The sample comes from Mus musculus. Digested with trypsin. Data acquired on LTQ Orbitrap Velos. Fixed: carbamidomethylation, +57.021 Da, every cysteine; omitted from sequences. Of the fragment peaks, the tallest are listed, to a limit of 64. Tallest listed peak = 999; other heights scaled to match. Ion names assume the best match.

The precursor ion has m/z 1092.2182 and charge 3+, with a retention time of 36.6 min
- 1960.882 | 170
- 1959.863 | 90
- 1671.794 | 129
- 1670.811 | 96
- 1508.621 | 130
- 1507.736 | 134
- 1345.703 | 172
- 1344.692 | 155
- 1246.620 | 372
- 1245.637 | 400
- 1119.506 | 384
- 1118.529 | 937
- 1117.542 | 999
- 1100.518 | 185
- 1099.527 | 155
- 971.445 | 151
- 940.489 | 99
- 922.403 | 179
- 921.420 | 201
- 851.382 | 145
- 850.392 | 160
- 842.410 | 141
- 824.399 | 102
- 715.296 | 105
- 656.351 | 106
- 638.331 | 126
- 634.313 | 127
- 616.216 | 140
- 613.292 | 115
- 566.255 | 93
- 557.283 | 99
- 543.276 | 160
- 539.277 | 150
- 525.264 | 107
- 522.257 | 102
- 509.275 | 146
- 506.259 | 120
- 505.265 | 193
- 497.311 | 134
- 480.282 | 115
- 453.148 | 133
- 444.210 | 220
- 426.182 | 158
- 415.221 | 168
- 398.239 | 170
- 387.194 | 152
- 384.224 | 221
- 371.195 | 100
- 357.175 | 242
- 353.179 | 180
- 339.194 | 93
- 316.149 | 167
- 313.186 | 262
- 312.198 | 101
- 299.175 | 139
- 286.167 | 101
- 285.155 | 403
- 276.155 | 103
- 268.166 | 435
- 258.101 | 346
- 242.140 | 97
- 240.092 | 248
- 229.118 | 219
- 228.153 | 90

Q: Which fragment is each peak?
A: 276.16: y2, 505.27: y4, 634.31: y5, 850.39: y7, 921.42: y8, 1117.54: y10, 1245.64: y11, 1344.69: y12, 1507.74: y13, 1670.81: y14, 1118.53: y19^2, 415.22: b4, 543.28: b5, 656.35: b6, 387.19: y3-NH3, 1099.53: y10-H2O, 1100.52: y10-NH3, 971.45: y17-H2O^2, 268.17: b3-H2O, 525.26: b5-H2O, 824.40: b8-NH3, 229.12: internal-VE, 285.16: internal-ANV, 313.19: internal-QIA, 316.15: internal-SVE, 357.18: internal-VEQ, 371.20: internal-EQI, 384.22: internal-ANVV, 398.24: internal-IANV, 444.21: internal-SVEQ, 1345.70: y12+i

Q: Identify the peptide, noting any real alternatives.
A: VSVEQIANVVLYSSDYYVKPVASEETQEK
Assignment confidence: 99%

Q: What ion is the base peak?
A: At m/z 1117.542: y10, corresponding to the last 10 residues (PVASEETQEK), charge 1+.